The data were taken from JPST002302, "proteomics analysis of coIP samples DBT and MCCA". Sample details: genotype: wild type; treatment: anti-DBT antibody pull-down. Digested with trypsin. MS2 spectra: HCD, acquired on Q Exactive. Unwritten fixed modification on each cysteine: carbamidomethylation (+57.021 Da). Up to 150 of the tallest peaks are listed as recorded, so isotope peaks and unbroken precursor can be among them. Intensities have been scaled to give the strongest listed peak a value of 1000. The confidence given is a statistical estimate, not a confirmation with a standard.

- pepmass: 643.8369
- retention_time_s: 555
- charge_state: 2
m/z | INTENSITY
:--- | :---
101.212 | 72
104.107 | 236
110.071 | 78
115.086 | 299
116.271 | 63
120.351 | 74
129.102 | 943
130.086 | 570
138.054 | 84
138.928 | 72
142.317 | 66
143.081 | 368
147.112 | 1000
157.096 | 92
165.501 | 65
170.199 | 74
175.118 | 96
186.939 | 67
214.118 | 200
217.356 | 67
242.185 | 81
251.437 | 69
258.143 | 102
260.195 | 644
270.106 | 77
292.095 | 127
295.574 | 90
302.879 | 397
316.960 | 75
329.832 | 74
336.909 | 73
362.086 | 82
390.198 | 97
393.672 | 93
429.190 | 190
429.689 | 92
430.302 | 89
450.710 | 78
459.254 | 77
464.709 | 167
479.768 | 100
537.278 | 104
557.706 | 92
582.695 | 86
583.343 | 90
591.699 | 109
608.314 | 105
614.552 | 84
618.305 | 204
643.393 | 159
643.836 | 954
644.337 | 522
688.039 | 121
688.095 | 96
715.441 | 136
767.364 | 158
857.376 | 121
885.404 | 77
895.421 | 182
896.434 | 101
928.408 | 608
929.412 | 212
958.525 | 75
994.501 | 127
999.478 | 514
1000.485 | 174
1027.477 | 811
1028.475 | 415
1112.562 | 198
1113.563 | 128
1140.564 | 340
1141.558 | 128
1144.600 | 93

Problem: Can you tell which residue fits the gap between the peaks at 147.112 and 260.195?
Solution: Peak-to-peak difference 113.083; matches leucine or isoleucine (L/I), residue mass 113.084.

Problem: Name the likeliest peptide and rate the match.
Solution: AAADQDREAVLK (0.99)

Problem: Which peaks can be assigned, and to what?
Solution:
115.086  a2
129.102  y1-H2O
130.086  y1-NH3
143.081  b2
147.112  y1
214.118  b3
242.185  y2-H2O
260.195  y2
429.190  b8++
429.689  b8++ iso1
430.302  y4
464.709  b9++
479.768  y8++
537.278  y9++
608.314  y11++
643.836  p++
644.337  p++ iso1
715.441  y6
857.376  b8
928.408  b9
929.412  b9 iso1
958.525  y8
999.478  a10
1000.485  a10 iso1
1027.477  b10
1028.475  b10 iso1
1112.562  a11
1113.563  a11 iso1
1140.564  b11
1141.558  b11 iso1
1144.600  y10

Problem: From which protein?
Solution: Atypical kinase COQ8A, mitochondrial (Coq8a, Q60936), residues 525 to 536.

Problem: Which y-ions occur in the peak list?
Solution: y1, y2, y4, y6, y8, y9, y10 and y11.

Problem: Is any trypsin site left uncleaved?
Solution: missed=1; after R7.

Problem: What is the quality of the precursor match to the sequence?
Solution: By calculation the m/z is 643.8386, which means an error of -2.6 ppm.